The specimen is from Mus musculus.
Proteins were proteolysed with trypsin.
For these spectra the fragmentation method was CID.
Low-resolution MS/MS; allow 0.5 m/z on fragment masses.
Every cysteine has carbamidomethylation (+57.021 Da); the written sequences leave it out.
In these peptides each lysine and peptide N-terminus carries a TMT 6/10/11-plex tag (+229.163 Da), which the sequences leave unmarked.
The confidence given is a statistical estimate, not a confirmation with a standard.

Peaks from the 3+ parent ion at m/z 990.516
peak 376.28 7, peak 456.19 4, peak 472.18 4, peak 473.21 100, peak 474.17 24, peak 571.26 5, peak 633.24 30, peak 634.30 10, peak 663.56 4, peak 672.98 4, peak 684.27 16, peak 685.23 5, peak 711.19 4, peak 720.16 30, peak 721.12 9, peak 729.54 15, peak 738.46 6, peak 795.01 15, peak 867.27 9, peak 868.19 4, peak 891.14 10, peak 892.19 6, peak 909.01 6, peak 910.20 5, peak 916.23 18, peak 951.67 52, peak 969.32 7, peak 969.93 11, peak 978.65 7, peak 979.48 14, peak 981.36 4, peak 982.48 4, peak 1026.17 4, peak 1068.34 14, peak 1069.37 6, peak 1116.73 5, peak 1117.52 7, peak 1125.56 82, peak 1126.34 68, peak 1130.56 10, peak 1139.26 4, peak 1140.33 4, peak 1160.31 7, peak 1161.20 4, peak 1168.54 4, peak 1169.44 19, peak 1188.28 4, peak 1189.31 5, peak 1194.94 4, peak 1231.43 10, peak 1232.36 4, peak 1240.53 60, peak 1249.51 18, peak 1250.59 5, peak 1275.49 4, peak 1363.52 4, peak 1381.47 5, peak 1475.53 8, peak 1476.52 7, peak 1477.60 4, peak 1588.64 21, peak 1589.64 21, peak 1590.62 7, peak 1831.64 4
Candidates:
  LIDLPEDYSSLINQASNFSCPK 99%
Chemical formula: C126[13C]8H211N29[15N]2O42S
Share of listed intensity explained: 70%
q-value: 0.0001
Source protein: E3 ubiquitin-protein ligase UBR2 (Ubr2, Q6WKZ8)
Organism: Mus musculus
Measured neutral mass: 2968.526 Da
Ion assignments: 473.21 y2 | 633.24 y3 | 720.16 y4 | 867.27 y5 | 981.36 y6 | 1068.34 y7 | 1139.26 y8 | 1381.47 y10 | 891.14 y14++ | 456.19 b2 | 571.26 b3 | 684.27 b4 | 1275.49 b9 | 1475.53 b11 | 1588.64 b12 | 795.01 b12++ | 916.23 b14++ | 951.67 b15++ | 1125.56 b18++ | 1169.44 b19++ | 1363.52 y10-H2O | 1240.53 b20-H2O++ or b20-NH3++ | 1249.51 y9-H2O or b20++ | 474.17 y2 isotope | 634.30 y3 isotope | 685.23 b4 isotope | 721.12 y4 isotope | 868.19 y5 isotope | 1069.37 y7 isotope | 1476.52 b11 isotope | 1589.64 b12 isotope